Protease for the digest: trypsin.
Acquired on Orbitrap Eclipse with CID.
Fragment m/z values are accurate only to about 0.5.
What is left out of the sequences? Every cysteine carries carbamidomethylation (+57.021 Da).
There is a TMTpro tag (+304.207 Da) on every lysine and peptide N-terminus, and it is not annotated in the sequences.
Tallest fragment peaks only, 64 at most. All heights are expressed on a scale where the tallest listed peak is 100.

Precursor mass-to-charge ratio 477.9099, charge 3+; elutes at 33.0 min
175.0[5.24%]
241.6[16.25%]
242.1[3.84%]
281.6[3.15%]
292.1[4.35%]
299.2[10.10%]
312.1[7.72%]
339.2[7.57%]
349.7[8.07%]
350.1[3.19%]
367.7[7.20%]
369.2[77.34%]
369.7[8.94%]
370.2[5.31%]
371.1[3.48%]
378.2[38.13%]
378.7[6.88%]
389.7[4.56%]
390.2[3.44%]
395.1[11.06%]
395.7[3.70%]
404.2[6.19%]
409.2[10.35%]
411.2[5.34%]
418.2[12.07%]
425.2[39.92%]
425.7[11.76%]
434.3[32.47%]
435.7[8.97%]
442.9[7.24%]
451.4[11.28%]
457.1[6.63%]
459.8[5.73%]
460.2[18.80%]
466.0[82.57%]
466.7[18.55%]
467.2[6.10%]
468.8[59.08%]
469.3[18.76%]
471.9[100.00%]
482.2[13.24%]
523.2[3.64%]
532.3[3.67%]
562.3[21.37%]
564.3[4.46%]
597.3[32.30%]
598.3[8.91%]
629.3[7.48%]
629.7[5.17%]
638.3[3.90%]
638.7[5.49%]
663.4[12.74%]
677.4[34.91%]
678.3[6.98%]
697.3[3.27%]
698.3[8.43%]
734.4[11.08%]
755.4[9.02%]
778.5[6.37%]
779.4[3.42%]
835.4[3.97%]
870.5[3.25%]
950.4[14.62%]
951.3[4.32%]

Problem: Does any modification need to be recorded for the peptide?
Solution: No, none to report.

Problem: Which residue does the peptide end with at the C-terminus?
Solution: Arginine, i.e. R.

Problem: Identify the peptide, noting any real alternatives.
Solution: {"EQDGTDLGHR": "99%"}

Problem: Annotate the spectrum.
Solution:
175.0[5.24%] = y(1)
241.6[16.25%] = y(4)^2+
242.1[3.84%] = ?
281.6[3.15%] = ?
292.1[4.35%] = ?
299.2[10.10%] = y(5)^2+
312.1[7.72%] = y(2)
339.2[7.57%] = ?
349.7[8.07%] = y(6)^2+
350.1[3.19%] = ?
367.7[7.20%] = ?
369.2[77.34%] = y(3)
369.7[8.94%] = y(7)-17^2+ or y(7)-18^2+
370.2[5.31%] = ?
371.1[3.48%] = ?
378.2[38.13%] = y(7)^2+
378.7[6.88%] = ?
389.7[4.56%] = ?
390.2[3.44%] = ?
395.1[11.06%] = ?
395.7[3.70%] = ?
404.2[6.19%] = ?
409.2[10.35%] = b(5)-18^2+
411.2[5.34%] = ?
418.2[12.07%] = b(5)^2+
425.2[39.92%] = ?
425.7[11.76%] = ?
434.3[32.47%] = b(1)
435.7[8.97%] = y(8)^2+
442.9[7.24%] = ?
451.4[11.28%] = ?
457.1[6.63%] = ?
459.8[5.73%] = ?
460.2[18.80%] = ?
466.0[82.57%] = ?
466.7[18.55%] = b(6)-18^2+
467.2[6.10%] = ?
468.8[59.08%] = ?
469.3[18.76%] = ?
471.9[100.00%] = parent-18^3+
482.2[13.24%] = y(4)
523.2[3.64%] = b(7)-18^2+
532.3[3.67%] = b(7)^2+
562.3[21.37%] = b(2)
564.3[4.46%] = ?
597.3[32.30%] = y(5)
598.3[8.91%] = y(5) iso1
629.3[7.48%] = b(9)^2+
629.7[5.17%] = ?
638.3[3.90%] = ?
638.7[5.49%] = ?
663.4[12.74%] = ?
677.4[34.91%] = b(3)
678.3[6.98%] = b(3) iso1
697.3[3.27%] = ?
698.3[8.43%] = y(6)
734.4[11.08%] = b(4)
755.4[9.02%] = y(7)
778.5[6.37%] = ?
779.4[3.42%] = ?
835.4[3.97%] = b(5)
870.5[3.25%] = y(8)
950.4[14.62%] = b(6)
951.3[4.32%] = b(6) iso1

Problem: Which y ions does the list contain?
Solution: y1, y2, y3, y4, y5, y6, y7 and y8.

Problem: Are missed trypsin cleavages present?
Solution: The peptide contains none.